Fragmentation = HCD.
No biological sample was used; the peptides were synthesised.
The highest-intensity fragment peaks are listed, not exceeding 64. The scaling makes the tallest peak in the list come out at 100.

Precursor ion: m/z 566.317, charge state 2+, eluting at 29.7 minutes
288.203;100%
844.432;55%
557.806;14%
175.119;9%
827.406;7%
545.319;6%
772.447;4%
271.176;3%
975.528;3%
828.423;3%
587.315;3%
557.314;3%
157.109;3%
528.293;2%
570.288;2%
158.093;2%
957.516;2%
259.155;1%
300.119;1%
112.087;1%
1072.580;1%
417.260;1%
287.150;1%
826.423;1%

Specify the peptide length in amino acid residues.
Peptide length = 9 residues.

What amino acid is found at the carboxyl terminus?
Arginine (R)

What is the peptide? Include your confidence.
RFLQPSDLR
Probability: 0.99

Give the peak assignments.
112.087: imm R-NH3 | 157.109: y1-H2O | 158.093: y1-NH3 | 175.119: y1 | 271.176: y2-NH3 | 287.150: b2-NH3 | 288.203: y2 | 300.119: int. PSD | 417.260: b3 | 528.293: b4-NH3 | 545.319: b4 | 557.314: precursor-H2O 2+ | 557.806: precursor-NH3 2+ | 570.288: y5-NH3 | 587.315: y5 | 826.423: b7-H2O | 827.406: b7-NH3 | 844.432: b7 | 957.516: b8 | 975.528: y8